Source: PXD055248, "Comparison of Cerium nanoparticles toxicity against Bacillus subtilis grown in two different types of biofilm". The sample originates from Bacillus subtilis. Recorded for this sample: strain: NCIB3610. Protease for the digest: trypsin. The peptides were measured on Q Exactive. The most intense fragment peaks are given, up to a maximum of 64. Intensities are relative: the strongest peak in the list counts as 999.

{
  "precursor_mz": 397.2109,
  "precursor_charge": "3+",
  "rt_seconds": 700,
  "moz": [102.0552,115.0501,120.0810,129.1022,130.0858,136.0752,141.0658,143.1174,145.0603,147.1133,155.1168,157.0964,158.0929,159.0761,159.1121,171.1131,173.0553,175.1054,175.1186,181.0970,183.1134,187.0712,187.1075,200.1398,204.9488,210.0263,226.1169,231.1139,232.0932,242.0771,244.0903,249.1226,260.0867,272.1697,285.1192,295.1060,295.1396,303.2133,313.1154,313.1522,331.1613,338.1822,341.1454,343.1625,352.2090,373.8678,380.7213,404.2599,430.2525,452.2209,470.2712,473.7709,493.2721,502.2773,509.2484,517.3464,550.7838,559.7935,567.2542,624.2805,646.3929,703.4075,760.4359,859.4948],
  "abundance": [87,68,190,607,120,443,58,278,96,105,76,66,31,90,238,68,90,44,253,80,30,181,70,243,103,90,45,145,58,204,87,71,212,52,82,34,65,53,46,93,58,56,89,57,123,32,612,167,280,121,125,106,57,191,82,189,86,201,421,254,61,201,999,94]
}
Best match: AN(+0.98)GSVGGEITKR (prob. 99%)
Bonds covered: 11 of 11; Measured neutral mass: 1188.611 Da; Order taken from the database: none
Interpreted peaks: y1 +R = 175.12, y2 +K = 303.21, y3 +T = 404.26, y4 +I = 517.35, y5 +E = 646.39, y6 +G = 703.41, y6²⁺ = 352.21, y7 +G = 760.44, y7²⁺ = 380.72, y8 +V = 859.49, y8²⁺ = 430.25, y9²⁺ +S = 473.77, y10²⁺ +G = 502.28, y11²⁺ +N(+0.98) = 559.79, b2 +AN(+0.98) = 187.07, b3 +G = 244.09, y1-NH3 = 158.09, y10-H2O²⁺ = 493.27, y11-H2O²⁺ = 550.78, b4-H2O = 313.12, a2 = 159.08, internal GG = 115.05, internal VG-CO = 129.10, internal GS = 145.06, internal VG = 157.10, internal SV-CO = 159.11, internal N(+0.98)G = 173.06, internal SV = 187.11, internal N(+0.98)GS-H2O = 242.08, internal N(+0.98)GS = 260.09, internal VGGE = 343.16, imm(E) = 102.06